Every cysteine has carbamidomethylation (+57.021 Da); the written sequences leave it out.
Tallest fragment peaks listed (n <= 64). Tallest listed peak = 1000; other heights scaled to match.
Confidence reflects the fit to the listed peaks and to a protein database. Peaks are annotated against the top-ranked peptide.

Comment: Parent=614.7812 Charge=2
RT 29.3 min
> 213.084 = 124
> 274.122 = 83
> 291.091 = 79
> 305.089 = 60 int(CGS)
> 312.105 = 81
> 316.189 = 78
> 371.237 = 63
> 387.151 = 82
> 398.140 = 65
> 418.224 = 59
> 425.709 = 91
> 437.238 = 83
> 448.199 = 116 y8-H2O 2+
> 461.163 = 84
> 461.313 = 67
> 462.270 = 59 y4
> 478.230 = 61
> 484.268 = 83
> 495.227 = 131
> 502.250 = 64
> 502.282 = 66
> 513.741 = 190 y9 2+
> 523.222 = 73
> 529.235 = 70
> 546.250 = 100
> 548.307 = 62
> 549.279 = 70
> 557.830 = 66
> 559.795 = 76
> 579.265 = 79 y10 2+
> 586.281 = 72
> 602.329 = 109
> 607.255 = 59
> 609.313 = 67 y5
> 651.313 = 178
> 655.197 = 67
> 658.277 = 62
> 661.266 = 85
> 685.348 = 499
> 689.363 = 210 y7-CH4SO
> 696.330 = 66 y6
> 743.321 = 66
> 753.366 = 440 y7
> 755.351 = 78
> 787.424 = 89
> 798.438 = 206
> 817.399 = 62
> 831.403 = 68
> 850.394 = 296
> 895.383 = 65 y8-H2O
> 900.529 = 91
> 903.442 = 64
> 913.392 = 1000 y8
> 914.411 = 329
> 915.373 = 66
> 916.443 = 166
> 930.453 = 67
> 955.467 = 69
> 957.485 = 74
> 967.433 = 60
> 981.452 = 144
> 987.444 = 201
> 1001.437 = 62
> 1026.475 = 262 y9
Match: AMLCGSM[Oxidation]AMIK (confidence 85%); AMLCGSMAM[Oxidation]IK (confidence 15%)
Same sequence; the site is what is uncertain.
Modifications: oxidation on M7; Elemental formula: C49H89N13O15S4; Theoretical neutral mass: 1227.5484 Da; Bond coverage: 7 of 10; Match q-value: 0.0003; Neutral mass: 1227.548 Da; Residues the ladder does not order: A8-K11

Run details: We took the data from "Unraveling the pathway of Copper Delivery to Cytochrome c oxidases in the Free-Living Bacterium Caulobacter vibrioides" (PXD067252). Organism of origin: Caulobacter vibrioides NA1000. Washed cell pellets lysed by pressure disruption with 0.01% SDS; FASP with DTT/iodoacetamide and overnight trypsin digestion; nanoElute C18 25 cm nano-LC coupled to timsTOF Pro, DDA-PASEF, Mascot search. The sample: strain: NA1000; material: whole cells. Proteolytic enzyme: trypsin. Instrument for these spectra: timsTOF Pro.